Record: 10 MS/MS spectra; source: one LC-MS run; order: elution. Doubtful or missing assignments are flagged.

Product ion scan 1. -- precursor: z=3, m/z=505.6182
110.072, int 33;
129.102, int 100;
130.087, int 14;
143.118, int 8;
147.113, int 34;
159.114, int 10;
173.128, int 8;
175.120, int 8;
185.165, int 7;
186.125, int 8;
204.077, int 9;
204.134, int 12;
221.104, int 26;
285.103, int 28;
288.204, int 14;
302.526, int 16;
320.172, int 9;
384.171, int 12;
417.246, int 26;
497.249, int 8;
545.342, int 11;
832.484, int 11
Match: M(ox)HVLSVSSLKGGVGK
Reliability: 0.99
Runners-up: none
Intensity explained: 81%
Bond coverage: 8 of 14
Order not shown by the fragments: M1-H2, S5-V6, S7-L9, G11-V13
Interpreted peaks: Imm-H at 110.07, y1-H2O at 129.10, y1-NH3 at 130.09, y1 at 147.11, y2-H2O at 186.13, y2 at 204.13, b2-CH4SO at 221.10, b2 at 285.10, b3-CH4SO at 320.17, b3 at 384.17, y5 at 417.25, b4 at 497.25, y6 at 545.34, y9 at 832.48

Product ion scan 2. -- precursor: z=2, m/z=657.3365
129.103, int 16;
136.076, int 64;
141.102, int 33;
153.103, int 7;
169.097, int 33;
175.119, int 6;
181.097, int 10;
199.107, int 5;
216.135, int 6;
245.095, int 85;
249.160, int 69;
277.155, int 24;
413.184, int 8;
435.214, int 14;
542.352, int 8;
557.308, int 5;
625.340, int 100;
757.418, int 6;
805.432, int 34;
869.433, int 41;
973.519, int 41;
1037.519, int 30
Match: YLPAPM(ox)PAGGAPR
Reliability: 0.90
Runners-up: none
Intensity explained: 90%
Bond coverage: 4 of 12
Order not shown by the fragments: Y1-L2, P3-A4, P5-M6, P7-P12
Interpreted peaks: Imm-Y at 136.08, int(PA-CO) at 141.10, int(PA) at 169.10, y1 at 175.12, int(PM(ox)) at 245.10, a2 at 249.16, b2 at 277.16, int(PAPM(ox)) at 413.18, y9²⁺ at 435.21, y7 at 625.34, y9-CH4SO at 805.43, y9 at 869.43, y11-CH4SO at 973.52, y11 at 1037.52

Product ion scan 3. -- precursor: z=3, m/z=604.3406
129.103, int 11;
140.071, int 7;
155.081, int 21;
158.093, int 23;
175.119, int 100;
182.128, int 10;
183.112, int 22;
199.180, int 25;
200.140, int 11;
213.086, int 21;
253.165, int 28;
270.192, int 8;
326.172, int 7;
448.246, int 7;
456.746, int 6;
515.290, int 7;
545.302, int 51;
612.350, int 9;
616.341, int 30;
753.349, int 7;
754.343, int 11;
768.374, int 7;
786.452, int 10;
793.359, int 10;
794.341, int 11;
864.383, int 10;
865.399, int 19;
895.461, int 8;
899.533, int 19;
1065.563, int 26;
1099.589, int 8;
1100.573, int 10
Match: LREIERDLGIAPTTAR
Reliability: 0.90
Runners-up: none
Intensity explained: 56%
Bond coverage: 7 of 15
Order not shown by the fragments: L1-R2, E3-D7, G9-I10, T13-A15
Interpreted peaks: y1-NH3 at 158.09, y1 at 175.12, b2-NH3 at 253.17, b2 at 270.19, y4 at 448.25, b7²⁺ at 456.75, y5 at 545.30, y6 at 616.34, y8 at 786.45, b7-NH3 at 895.46, y9 at 899.53, b9-NH3 at 1065.56

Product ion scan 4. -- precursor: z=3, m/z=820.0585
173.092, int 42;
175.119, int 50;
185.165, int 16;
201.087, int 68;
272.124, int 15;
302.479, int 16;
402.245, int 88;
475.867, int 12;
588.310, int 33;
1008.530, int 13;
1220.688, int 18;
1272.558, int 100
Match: AEAEADAERITDQAQRDADQVR
Reliability: 0.90
Runners-up: none
Intensity explained: 84%
Bond coverage: 6 of 21
Order not shown by the fragments: A1-E2, E4-D12, Q13-D17, A18-D19, Q20-V21
Interpreted peaks: a2 at 173.09, y1 at 175.12, b2 at 201.09, b3 at 272.12, y3 at 402.25, y5 at 588.31, b12 at 1272.56

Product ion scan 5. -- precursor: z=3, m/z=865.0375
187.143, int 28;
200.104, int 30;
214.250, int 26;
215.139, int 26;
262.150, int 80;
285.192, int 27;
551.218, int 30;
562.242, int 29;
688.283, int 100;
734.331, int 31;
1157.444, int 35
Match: AAGIDFFDHADIYGGSMHHC(cam)ESR
Reliability: 0.60
Runners-up: none
Interpreted peaks: b3 at 200.10, y2 at 262.15, y4 at 551.22, y5 at 688.28, y10 at 1157.44

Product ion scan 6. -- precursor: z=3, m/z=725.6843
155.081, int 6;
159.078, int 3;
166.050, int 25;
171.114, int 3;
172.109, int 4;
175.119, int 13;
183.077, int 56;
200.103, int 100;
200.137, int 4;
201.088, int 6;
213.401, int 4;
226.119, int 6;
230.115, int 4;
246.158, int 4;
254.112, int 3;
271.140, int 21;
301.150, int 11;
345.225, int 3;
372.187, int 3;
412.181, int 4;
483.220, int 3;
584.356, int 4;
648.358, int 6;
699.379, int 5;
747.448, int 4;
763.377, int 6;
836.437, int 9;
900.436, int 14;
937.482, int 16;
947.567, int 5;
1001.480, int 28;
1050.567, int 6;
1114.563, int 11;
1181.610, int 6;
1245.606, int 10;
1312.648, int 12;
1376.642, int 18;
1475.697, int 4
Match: AQAETGAAVMMITHDM(ox)GVVAR
Reliability: 0.99
Runners-up: none
Intensity explained: 86%
Bond coverage: 13 of 20
Order not shown by the fragments: A1-Q2, E4-A8, M16-V18
Interpreted peaks: int(TG) at 159.08, int(AV) at 171.11, a2 at 172.11, y1 at 175.12, b2-NH3 at 183.08, b2 at 200.10, int(AE) at 201.09, int(TGA) at 230.12, y2 at 246.16, b3-NH3 at 254.11, b3 at 271.14, int(TGAA) at 301.15, y3 at 345.23, b5-H2O at 483.22, y6-CH4SO at 584.36, y6 at 648.36, y7-CH4SO at 699.38, y7 at 763.38, y8-CH4SO at 836.44, y8 at 900.44, y9-CH4SO at 937.48, y9 at 1001.48, y10-CH4SO at 1050.57, y10 at 1114.56, y11-CH4SO at 1181.61, y11 at 1245.61, y12-CH4SO at 1312.65, y12 at 1376.64, y13 at 1475.70

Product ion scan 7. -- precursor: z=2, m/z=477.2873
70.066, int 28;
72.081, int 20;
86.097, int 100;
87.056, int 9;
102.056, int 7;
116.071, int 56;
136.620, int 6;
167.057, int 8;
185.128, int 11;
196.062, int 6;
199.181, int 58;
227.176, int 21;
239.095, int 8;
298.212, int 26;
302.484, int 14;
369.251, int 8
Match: LLAILAENP
Reliability: 0.90
Runners-up: none
Intensity explained: 84%
Bond coverage: 3 of 8
Order not shown by the fragments: I4-N8
Interpreted peaks: Imm-P at 70.07, Imm-L/I at 86.10, Imm-N at 87.06, Imm-E at 102.06, y1 at 116.07, int(LA) at 185.13, a2 at 199.18, b2 at 227.18, b3 at 298.21, int(AILA) at 369.25

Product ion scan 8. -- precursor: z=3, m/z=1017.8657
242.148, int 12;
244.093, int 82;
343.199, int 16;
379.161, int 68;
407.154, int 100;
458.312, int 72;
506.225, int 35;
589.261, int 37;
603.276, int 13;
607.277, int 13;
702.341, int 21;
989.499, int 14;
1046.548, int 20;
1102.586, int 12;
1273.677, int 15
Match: DAGYVTIQILPVDEETNAAPRPQDLVAR
Reliability: 0.90
Runners-up: none
Intensity explained: 94%
Bond coverage: 7 of 27
Order not shown by the fragments: D1-G3, I7-Q8, P11-D24, L25-R28
Interpreted peaks: int(IQ) at 242.15, b3 at 244.09, int(TIQ) at 343.20, a4 at 379.16, b4 at 407.15, y4 at 458.31, b5 at 506.23, b6-H2O at 589.26, b6 at 607.28, b7-H2O at 702.34, y18²⁺ at 989.50, y20²⁺ at 1102.59, y23²⁺ at 1273.68

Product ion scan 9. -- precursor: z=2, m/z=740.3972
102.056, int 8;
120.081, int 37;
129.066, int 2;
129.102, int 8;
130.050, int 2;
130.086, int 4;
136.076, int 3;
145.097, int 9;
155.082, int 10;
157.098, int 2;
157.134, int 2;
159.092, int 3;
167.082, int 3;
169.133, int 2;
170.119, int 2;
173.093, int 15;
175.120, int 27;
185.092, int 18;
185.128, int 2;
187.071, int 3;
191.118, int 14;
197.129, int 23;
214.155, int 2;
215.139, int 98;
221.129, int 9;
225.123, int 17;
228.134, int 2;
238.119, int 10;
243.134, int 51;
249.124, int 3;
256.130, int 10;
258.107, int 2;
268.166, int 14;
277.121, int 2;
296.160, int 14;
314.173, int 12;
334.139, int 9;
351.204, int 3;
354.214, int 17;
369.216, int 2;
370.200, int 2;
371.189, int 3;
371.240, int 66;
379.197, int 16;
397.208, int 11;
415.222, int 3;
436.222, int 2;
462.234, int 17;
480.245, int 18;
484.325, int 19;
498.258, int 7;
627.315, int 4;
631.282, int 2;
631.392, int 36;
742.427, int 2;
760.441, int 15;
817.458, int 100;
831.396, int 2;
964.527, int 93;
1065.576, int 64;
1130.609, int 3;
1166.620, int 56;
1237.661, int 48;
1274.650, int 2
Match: ELATTFGEFLPVR
Reliability: 0.99
Runners-up: none
Intensity explained: 84%
Bond coverage: 10 of 12
Order not shown by the fragments: E1-L2, P11-V12
Interpreted peaks: a1 at 102.06, Imm-F at 120.08, int(AT-CO) at 145.10, int(AT-H2O) at 155.08, int(LA-CO) at 157.13, int(PV-CO) at 169.13, int(AT) at 173.09, y1 at 175.12, int(LA) at 185.13, int(GE) at 187.07, int(PV) at 197.13, a2 at 215.14, int(TF-CO) at 221.13, b2-H2O at 225.12, b2 at 243.13, int(TF) at 249.12, int(EF) at 277.12, b3-H2O at 296.16, b3 at 314.17, int(FGE) at 334.14, y3-NH3 at 354.21, y3 at 371.24, b4-H2O at 397.21, b4 at 415.22, y4 at 484.33, b5-H2O at 498.26, y5 at 631.39, y6-H2O at 742.43, y6 at 760.44, y7 at 817.46, b8-H2O at 831.40, y8 at 964.53, y9 at 1065.58, y10 at 1166.62, y11 at 1237.66

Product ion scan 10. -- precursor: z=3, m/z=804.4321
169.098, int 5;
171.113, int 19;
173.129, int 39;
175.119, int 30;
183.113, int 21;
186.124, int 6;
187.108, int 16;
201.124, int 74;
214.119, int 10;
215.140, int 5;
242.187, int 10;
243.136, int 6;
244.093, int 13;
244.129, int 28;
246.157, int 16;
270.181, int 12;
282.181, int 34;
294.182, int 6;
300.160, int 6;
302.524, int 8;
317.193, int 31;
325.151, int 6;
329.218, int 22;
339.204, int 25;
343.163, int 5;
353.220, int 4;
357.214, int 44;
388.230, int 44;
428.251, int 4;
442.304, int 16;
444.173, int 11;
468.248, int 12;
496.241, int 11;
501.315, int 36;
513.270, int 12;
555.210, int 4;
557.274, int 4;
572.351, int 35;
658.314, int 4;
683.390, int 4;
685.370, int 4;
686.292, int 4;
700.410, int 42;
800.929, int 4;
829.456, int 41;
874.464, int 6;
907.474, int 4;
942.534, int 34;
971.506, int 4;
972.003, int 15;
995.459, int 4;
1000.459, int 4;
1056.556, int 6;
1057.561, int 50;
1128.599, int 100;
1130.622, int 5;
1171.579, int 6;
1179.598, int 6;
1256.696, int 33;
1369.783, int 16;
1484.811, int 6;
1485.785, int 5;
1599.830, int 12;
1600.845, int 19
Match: LSVGIENVDDLKADLEQALAAAR
Reliability: 0.99
Runners-up: none
Intensity explained: 86%
Bond coverage: 19 of 22
Order not shown by the fragments: L1-S2, E6-V8
Interpreted peaks: int(SV-H2O) at 169.10, int(GI) at 171.11, a2 at 173.13, y1 at 175.12, b2-H2O at 183.11, int(NV-CO) at 186.12, int(SV) at 187.11, b2 at 201.12, int(NV) at 214.12, int(IE-CO) at 215.14, int(LK) at 242.19, int(IE) at 243.14, int(EN) at 244.09, int(SVG) at 244.13, y2 at 246.16, int(VGI) at 270.18, b3-H2O at 282.18, y3 at 317.19, int(ENV-H2O) at 325.15, a4 at 329.22, b4-H2O at 339.20, int(ENV) at 343.16, b4 at 357.21, y4 at 388.23, int(DLKA) at 428.25, int(NVDD) at 444.17, y5 at 501.32, y6 at 572.35, y7-NH3 at 683.39, y7 at 700.41, y8 at 829.46, y9 at 942.53, y18²⁺ at 971.51, y20²⁺ at 1056.56, y10 at 1057.56, y11 at 1128.60, y12 at 1256.70, y13 at 1369.78, y14 at 1484.81, y15 at 1599.83, y15 13C at 1600.85

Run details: Source organism: Microbacterium sp. Protein digestion was performed with trypsin. What were the spectra measured on? Q Exactive HF.